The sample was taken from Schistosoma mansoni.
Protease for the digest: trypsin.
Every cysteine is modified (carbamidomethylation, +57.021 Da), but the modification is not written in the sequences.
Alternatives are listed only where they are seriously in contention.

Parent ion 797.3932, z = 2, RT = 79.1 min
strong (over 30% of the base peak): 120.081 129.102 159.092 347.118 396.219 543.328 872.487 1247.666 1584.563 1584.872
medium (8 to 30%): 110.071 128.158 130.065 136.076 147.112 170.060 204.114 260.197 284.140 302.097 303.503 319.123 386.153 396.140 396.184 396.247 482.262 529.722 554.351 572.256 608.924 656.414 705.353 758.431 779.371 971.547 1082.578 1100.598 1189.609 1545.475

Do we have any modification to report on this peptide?
No, nothing to report.

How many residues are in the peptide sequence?
Length: 12 residues.

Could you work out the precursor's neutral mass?
1592.772 Da. Working: subtract the proton mass 1.00728 from the m/z, then multiply by 2.

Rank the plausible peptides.
WCFEVTDLPWIK
P(correct): 99%

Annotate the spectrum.
120.081 imm F | 129.102 y1-H2O | 147.112 y1 | 159.092 imm W | 260.197 y2 | 284.140 internal-PW | 319.123 a2 | 347.118 b2 | 543.328 y4 | 656.414 y5 | 872.487 y7 | 971.547 y8 | 1082.578 y9-H2O | 1100.598 y9 | 1247.666 y10

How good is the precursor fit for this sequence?
The error is +1.3 ppm relative to the theoretical m/z of 797.3921.

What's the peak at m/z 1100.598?
The signal at m/z 1100.598 is annotated y9: the last 9 residues (EVTDLPWIK), charge 1+.

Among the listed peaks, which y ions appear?
y1, y2, y4, y5, y7, y8, y9 and y10.

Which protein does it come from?
Regulator of microtubule dynamics protein 1 (A0A3Q0KIZ5), residues 133 to 144.